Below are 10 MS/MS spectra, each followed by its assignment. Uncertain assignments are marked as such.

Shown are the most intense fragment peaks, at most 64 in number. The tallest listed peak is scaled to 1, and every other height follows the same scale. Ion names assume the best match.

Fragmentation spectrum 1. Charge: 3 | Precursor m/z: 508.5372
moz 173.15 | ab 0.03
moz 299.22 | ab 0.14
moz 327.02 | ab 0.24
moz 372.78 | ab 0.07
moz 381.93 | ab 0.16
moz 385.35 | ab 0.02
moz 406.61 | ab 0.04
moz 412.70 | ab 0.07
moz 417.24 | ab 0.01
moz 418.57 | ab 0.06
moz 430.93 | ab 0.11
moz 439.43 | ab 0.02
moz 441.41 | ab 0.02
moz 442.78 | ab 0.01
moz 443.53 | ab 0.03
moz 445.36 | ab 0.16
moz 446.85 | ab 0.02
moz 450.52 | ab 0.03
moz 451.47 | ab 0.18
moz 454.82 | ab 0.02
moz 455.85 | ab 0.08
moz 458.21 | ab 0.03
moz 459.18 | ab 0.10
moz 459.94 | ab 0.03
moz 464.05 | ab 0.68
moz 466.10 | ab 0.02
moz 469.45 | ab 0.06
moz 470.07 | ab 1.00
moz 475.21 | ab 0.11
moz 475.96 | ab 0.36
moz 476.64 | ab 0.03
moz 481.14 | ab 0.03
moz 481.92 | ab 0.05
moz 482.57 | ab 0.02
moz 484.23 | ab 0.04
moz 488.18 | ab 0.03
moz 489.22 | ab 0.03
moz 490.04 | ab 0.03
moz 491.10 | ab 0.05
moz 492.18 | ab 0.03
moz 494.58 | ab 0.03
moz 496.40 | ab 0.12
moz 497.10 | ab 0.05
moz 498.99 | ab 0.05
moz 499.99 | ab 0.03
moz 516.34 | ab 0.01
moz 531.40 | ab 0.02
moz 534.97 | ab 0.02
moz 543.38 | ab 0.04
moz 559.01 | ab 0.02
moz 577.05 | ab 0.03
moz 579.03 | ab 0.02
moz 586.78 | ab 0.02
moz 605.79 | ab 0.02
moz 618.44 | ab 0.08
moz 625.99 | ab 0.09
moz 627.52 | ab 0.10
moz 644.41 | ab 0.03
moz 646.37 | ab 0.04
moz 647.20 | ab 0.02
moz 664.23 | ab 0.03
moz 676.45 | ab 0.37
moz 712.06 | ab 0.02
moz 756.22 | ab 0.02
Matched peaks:
173.15: b2+
381.93: y6-H3PO4++
430.93: y6++
451.47: y10+++
459.18: y3+
475.21: y11+++
475.96: p-H3PO4+++
484.23: b9-H3PO4++
488.18: y7++
625.99: y9++
627.52: y10-H3PO4++
664.23: b6+
676.45: y10++
Potential peptides:
1) TATM[+15.9949]QDSS[+79.9663]FHFR: 50%
2) TATM[+15.9949]QDS[+79.9663]SFHFR: 45%

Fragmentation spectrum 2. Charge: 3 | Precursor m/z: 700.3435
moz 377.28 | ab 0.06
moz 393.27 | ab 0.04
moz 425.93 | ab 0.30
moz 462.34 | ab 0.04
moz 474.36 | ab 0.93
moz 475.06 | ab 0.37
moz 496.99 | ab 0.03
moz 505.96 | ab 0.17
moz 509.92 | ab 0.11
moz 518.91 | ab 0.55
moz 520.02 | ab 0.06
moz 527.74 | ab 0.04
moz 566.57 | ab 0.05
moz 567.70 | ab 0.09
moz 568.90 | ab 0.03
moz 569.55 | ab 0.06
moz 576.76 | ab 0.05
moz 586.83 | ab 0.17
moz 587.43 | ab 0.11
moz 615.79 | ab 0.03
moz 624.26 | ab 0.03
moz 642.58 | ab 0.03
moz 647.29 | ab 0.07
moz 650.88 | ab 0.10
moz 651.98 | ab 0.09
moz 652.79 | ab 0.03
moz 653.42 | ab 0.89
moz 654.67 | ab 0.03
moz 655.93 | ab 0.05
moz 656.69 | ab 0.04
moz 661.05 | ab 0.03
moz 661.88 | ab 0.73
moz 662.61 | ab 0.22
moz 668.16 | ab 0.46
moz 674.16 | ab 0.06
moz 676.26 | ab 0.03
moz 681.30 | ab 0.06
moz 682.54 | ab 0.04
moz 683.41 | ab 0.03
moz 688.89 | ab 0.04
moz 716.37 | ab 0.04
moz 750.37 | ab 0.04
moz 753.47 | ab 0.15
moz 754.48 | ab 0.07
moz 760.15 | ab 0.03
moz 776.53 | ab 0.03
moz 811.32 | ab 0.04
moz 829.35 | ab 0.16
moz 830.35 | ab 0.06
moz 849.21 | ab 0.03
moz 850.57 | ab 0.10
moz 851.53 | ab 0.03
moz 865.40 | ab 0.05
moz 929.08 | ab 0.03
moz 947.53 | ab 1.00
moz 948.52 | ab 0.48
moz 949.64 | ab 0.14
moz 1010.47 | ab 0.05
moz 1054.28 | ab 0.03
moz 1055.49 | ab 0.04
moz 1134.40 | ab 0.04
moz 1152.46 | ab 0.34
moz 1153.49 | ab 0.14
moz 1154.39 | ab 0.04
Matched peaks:
425.93: y8++
474.36: y9++
527.74: b10-H3PO4++
567.70: b10-H2O++
569.55: y5+
586.83: y11++
668.16: p-H3PO4+++
753.47: y7+
754.48: y7+ isotope
829.35: b8-H3PO4+
830.35: b8-H3PO4+ isotope
850.57: y8+
851.53: y8+ isotope
947.53: y9+
948.52: y9+ isotope
1152.46: b10+
1153.49: b10+ isotope
Potential peptides:
1) [+42.0106]-ASSDKQTS[+79.9663]PKPPPSPSPLR: 80%
2) [+42.0106]-ASS[+79.9663]DKQTSPKPPPSPSPLR: 10%

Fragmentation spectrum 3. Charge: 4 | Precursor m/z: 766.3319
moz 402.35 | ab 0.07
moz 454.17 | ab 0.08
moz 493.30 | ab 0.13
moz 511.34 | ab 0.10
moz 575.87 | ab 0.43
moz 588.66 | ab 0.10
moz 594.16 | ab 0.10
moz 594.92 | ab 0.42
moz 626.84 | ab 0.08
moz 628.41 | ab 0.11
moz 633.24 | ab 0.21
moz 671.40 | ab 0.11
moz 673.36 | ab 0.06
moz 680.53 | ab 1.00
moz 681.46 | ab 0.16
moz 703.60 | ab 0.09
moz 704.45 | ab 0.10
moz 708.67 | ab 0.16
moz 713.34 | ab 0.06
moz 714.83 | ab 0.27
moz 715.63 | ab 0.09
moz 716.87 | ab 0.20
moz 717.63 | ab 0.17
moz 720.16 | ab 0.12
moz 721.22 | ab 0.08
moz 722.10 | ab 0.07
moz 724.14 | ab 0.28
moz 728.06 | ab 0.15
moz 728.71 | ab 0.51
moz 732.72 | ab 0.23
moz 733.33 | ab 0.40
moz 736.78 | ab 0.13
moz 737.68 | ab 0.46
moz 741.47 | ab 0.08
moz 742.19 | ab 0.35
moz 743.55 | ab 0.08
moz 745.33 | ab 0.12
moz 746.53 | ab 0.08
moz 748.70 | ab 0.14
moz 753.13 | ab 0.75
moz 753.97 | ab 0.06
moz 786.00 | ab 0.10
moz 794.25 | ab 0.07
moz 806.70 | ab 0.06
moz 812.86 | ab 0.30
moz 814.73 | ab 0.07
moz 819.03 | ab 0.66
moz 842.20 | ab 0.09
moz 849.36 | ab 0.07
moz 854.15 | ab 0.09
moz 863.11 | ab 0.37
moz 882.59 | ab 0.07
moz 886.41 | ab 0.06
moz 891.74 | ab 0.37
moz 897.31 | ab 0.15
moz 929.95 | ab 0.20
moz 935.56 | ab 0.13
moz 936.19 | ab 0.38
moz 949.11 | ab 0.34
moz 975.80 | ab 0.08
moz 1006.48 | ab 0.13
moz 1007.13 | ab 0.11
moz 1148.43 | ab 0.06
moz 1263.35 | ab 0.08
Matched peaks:
511.34: b5-H3PO4+
575.87: y16+++
594.92: y17+++
628.41: y6+
633.24: y18+++
680.53: y13++
720.16: b14-H3PO4++
742.19: p-H3PO4++++
814.73: y15++
819.03: y23+++
863.11: y16++
882.59: y17-H2O++
886.41: b8-H2O+
891.74: y17++
936.19: b18-H3PO4++ or y26+++
949.11: y18++
1006.48: y19++
Potential peptides:
1) EKPSS[+79.9663]PPTFDDGPTS[+79.9663]PPASLHEPEPSAK: 70%
2) EKPS[+79.9663]SPPTFDDGPTS[+79.9663]PPASLHEPEPSAK: 20%

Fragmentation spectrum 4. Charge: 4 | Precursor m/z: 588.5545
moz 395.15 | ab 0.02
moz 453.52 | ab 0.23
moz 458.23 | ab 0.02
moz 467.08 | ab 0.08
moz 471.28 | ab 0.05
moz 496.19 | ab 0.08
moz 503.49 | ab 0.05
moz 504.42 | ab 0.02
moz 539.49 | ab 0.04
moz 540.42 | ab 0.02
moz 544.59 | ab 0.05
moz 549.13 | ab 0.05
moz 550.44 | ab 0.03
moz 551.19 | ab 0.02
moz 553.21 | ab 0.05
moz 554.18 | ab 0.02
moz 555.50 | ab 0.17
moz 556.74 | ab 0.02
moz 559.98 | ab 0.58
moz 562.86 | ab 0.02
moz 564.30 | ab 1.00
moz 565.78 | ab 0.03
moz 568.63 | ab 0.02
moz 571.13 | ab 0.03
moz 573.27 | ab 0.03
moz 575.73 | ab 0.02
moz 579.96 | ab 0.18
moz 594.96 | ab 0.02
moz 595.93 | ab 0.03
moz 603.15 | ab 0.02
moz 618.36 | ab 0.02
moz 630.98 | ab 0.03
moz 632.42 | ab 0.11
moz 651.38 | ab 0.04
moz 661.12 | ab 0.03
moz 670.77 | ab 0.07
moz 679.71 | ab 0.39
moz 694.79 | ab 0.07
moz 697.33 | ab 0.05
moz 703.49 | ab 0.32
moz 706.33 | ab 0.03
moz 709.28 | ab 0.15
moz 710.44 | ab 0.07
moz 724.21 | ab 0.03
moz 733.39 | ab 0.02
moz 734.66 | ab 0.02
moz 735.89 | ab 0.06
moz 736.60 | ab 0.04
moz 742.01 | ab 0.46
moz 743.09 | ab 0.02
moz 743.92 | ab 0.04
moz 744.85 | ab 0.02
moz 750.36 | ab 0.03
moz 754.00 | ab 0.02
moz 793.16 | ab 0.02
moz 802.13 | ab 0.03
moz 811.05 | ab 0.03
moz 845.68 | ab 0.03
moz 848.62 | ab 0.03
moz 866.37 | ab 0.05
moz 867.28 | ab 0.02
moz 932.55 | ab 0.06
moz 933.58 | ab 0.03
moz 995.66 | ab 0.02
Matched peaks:
453.52: y14+++
471.28: b5-H3PO4+
503.49: y4+
504.42: y4+ isotope
559.98: y11++
564.30: p-H3PO4++++
632.42: y5+
679.71: y14++
703.49: y21+++
709.28: y22-H3PO4+++
742.01: y22+++
866.37: b8+
867.28: b8+ isotope
932.55: y9+
933.58: y9+ isotope
Potential peptides:
1) KDGTS[+79.9663]PTVKPAASVSGGVETVKR: 85%
2) KDGT[+79.9663]SPTVKPAASVSGGVETVKR: 10%
Explained intensity: 65%

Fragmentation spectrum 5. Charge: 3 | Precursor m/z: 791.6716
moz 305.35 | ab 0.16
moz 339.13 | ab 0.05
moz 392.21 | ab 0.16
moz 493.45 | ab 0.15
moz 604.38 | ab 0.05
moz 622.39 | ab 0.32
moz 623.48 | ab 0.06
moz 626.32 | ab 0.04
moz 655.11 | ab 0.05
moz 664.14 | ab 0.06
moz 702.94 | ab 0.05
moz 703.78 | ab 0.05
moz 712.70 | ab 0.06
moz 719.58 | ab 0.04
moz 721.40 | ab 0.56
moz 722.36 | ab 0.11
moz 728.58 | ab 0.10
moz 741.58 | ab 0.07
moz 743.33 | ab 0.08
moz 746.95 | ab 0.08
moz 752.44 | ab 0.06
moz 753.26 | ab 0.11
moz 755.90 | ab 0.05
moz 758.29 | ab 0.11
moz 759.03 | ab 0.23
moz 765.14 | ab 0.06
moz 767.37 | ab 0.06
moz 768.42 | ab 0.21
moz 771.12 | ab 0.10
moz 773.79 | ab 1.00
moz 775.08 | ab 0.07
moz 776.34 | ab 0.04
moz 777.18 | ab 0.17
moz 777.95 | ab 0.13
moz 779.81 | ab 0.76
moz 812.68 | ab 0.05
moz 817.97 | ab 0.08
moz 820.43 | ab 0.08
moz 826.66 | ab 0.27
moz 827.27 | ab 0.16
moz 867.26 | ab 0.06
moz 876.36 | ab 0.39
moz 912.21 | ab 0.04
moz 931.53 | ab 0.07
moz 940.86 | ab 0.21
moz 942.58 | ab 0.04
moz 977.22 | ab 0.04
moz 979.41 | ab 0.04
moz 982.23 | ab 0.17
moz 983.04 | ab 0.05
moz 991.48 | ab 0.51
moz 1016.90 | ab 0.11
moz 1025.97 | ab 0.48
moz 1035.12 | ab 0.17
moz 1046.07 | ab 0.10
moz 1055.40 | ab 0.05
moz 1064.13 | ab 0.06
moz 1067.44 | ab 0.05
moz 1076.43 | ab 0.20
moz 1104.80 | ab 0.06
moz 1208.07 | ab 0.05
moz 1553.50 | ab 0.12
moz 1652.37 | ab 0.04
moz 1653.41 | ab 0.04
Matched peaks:
305.35: y3+
392.21: y4+
493.45: y5+
604.38: y6-H2O+
622.39: y6+
626.32: b5+
664.14: b12-H3PO4++
721.40: y7+
728.58: b13-H3PO4++
758.29: y14-H2O++ or y14-NH3++
759.03: p-H3PO4+++
768.42: y15-H3PO4++ or b13-H2O++
777.18: b13++
820.43: y8+
827.27: b14++ or b15-H3PO4++
876.36: b15++
931.53: y9-H2O+
940.86: b16++
942.58: b17-H3PO4++
991.48: b17++
1025.97: b18-H2O++
1035.12: b18++
1064.13: y19++
1076.43: b19-H2O++
1553.50: b13+
Potential peptides:
1) VFTYDNTASET[+79.9663]DEVVETSTGK: 45%
2) VFTYDNTAS[+79.9663]ETDEVVETSTGK: 35%
3) VFTYDNT[+79.9663]ASETDEVVETSTGK: 15%

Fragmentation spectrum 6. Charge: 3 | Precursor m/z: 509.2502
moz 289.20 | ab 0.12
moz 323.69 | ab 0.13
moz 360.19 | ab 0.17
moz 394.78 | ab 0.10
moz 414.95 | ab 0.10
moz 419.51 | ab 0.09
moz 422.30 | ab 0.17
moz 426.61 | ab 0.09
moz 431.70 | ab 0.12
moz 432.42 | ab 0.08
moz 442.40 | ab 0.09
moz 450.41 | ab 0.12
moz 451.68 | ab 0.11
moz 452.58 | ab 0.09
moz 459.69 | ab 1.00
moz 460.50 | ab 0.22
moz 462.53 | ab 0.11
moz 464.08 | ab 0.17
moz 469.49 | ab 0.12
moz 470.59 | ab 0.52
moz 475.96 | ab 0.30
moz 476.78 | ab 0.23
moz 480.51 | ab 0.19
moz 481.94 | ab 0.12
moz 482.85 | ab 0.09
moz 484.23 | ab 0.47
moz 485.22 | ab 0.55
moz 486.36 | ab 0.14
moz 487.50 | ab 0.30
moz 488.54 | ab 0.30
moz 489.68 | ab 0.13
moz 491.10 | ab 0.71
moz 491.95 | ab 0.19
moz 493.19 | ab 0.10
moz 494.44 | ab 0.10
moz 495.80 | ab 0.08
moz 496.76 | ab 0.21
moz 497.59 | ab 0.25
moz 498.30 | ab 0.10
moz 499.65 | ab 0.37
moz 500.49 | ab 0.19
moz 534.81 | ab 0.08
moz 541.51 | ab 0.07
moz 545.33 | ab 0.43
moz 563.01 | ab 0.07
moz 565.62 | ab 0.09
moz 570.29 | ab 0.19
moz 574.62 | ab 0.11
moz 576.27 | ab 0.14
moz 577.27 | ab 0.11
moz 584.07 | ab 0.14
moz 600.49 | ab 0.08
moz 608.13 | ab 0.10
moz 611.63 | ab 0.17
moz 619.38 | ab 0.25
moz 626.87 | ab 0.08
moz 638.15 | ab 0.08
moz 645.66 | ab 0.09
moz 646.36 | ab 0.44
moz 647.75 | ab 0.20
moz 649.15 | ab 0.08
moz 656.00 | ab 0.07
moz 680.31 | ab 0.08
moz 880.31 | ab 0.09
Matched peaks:
289.20: y3+
323.69: y7++
360.19: y4+
442.40: b9-H3PO4++
491.10: b9++
534.81: b11-H3PO4++
545.33: y6+
584.07: b11++
619.38: b12++
646.36: y7+
647.75: b13++
680.31: b6+
Potential peptides:
1) KS[+79.9663]LAAESITGQAGGR: 60%
2) KSLAAES[+79.9663]ITGQAGGR: 40%

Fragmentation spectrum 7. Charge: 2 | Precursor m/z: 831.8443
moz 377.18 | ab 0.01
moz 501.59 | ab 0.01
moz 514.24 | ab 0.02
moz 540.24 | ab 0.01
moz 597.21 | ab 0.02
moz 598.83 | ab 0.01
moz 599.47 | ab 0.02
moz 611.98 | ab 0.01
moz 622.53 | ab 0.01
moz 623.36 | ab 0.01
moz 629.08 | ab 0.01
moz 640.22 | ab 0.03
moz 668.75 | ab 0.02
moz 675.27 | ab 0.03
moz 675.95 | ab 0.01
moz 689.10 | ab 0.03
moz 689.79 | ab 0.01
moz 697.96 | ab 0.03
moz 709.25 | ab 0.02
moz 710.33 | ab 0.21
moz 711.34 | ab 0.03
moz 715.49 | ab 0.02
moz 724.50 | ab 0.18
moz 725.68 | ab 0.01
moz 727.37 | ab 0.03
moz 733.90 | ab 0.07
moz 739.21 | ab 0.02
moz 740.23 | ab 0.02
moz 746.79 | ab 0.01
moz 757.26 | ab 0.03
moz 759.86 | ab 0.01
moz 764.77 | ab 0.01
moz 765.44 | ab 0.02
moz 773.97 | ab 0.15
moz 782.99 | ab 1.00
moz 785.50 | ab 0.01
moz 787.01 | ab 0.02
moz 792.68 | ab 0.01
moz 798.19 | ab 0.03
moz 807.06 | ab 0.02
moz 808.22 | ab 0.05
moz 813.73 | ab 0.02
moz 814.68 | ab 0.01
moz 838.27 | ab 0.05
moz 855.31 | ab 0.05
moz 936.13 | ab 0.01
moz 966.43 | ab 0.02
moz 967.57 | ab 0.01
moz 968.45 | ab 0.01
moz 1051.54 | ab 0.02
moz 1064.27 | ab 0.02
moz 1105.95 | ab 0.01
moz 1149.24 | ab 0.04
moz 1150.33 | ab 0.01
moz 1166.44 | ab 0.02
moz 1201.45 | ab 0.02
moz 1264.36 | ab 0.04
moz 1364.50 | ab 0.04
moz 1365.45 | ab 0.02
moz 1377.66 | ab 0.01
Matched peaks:
597.21: b6-H3PO4+
640.22: y10-H3PO4++
689.10: y10++
697.96: y11-H3PO4++
710.33: b7-H3PO4+
711.34: b7-H3PO4+ isotope
724.50: b12-H3PO4++
727.37: y5+
757.26: y6-H3PO4+
782.99: p-H3PO4++
808.22: b7+
855.31: y6+
966.43: b9-H3PO4+
967.57: b9-H3PO4+ isotope
1051.54: y8-H3PO4+
1064.27: b9+
1149.24: y8+
1150.33: y8+ isotope
1166.44: y9-H3PO4+
1264.36: y9+
1364.50: b11+
1365.45: b11+ isotope
Potential peptides:
1) GLDIDT[+79.9663]IQQHYT[+79.9663]V: 80%
2) GLDIDT[+79.9663]IQQHY[+79.9663]TV: 20%

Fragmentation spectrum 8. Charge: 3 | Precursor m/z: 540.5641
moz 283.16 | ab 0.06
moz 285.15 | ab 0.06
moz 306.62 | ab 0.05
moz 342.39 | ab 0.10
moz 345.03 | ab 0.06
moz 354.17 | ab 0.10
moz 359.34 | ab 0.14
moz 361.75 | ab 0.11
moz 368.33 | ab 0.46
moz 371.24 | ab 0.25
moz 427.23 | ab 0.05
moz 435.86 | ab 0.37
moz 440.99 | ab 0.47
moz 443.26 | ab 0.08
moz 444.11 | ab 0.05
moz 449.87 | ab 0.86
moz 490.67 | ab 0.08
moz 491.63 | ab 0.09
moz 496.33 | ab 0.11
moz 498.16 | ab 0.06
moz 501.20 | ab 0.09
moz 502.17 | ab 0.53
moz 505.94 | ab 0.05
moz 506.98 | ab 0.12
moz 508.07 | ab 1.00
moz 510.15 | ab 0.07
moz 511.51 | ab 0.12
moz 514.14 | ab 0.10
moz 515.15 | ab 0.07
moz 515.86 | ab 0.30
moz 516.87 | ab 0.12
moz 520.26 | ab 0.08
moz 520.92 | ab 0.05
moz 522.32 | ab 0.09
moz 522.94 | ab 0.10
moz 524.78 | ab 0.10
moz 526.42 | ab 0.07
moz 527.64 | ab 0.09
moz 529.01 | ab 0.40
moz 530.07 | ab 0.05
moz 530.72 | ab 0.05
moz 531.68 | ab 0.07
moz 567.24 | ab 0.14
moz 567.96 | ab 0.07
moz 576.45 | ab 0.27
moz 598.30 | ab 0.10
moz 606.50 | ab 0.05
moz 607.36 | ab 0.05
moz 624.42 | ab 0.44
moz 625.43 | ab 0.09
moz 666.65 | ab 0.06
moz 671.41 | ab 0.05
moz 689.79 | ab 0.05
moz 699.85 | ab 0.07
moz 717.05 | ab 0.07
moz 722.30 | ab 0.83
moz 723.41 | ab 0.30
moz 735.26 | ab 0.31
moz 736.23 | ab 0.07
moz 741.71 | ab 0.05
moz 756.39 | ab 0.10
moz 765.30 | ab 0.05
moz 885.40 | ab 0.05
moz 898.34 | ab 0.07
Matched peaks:
354.17: y3-NH3+
359.34: b6-H2O++
361.75: y6++ or b9+++
368.33: b6++
371.24: y3+
443.26: y7++
449.87: b7++
498.16: b8++
508.07: p-H3PO4+++
520.26: y4-H2O+ or y9-H3PO4++
576.45: b10-H3PO4++
598.30: b5+
722.30: y6+
735.26: b6+
736.23: b6+ isotope
741.71: y12++
885.40: y7+
898.34: b7+
Potential peptides:
1) HSQMNHYPSS[+79.9663]PVR: 90%
2) HSQMNHYPS[+79.9663]SPVR: 10%
Explained intensity: 46%

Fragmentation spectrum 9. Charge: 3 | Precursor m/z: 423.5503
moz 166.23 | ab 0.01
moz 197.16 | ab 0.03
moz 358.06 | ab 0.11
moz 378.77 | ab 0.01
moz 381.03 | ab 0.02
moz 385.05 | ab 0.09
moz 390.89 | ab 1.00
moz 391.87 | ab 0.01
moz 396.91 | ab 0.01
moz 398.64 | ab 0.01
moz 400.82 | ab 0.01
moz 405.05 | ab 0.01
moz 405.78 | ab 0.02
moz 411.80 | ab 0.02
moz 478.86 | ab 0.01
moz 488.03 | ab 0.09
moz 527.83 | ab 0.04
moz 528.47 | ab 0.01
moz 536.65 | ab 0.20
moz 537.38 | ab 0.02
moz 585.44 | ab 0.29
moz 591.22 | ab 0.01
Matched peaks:
197.16: b2+
358.06: y10-H3PO4+++ or y9+++
390.89: p-H3PO4+++
488.03: y9-H3PO4++
527.83: y9-H2O++
536.65: y9++ or y10-H3PO4++
585.44: y10++
Potential peptides:
1) VPS[+79.9663]LSSLSSRR: 65%
2) VPSLS[+79.9663]SLSSRR: 10%
3) VPSLSS[+79.9663]LSSRR: 5%

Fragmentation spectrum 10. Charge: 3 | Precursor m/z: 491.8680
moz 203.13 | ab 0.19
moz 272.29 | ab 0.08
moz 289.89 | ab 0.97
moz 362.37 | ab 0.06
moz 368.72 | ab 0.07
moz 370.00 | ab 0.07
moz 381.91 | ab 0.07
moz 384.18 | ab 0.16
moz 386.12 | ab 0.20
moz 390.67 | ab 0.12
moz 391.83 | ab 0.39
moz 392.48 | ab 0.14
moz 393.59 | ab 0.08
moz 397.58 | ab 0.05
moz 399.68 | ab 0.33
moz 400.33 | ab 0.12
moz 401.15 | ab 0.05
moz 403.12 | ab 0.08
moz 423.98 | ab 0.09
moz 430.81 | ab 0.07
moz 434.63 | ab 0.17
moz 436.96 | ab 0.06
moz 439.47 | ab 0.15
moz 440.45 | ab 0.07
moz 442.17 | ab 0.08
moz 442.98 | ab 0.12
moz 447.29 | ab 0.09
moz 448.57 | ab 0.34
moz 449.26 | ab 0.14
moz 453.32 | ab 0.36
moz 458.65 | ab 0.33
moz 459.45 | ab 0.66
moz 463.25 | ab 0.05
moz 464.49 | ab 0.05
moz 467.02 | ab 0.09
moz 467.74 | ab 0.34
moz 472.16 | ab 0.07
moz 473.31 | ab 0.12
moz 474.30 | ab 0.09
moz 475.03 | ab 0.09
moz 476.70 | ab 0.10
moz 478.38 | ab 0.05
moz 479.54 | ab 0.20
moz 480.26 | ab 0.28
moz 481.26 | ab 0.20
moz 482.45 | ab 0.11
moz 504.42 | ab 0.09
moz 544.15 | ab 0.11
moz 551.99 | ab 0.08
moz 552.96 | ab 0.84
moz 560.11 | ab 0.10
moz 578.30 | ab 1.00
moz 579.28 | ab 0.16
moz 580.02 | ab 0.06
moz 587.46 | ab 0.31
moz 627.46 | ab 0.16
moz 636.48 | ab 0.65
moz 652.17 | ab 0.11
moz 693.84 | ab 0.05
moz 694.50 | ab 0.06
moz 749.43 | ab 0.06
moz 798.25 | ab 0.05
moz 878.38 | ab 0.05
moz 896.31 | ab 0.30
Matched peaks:
203.13: b2+
272.29: b3-H3PO4+
289.89: y5++
370.00: b3+
384.18: b7++
399.68: b8-H3PO4++
448.57: b8++ or b9-H3PO4++
459.45: p-H3PO4+++
467.02: b4+ or y8-H2O++
476.70: b10-H3PO4++
504.42: y9++
552.96: y10++
578.30: y5+
579.28: y5+ isotope
587.46: y11-H3PO4++
627.46: y11-H2O++
636.48: y11++
652.17: b6+
693.84: y12++
798.25: b8-H3PO4+
878.38: b8-H2O+
896.31: b8+
Potential peptides:
1) SDS[+79.9663]PGKDEPGYNK: 99%
Explained intensity: 56%

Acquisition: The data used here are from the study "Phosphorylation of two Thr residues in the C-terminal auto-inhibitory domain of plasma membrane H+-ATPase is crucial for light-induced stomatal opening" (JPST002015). Organism(s): Arabidopsis thaliana. The study asks how blue light activates the plasma membrane H+-ATPase in Arabidopsis guard cells. Guard cell protoplasts pre-illuminated with red light were given a blue light pulse and sampled before and at timepoints after the pulse for phosphoproteome analysis. Site-directed mutants of AHA1 phosphosites were used to test function. The digesting enzyme was trypsin. Instrument used: LTQ Orbitrap. Expect fragment mass errors of up to 0.5 m/z.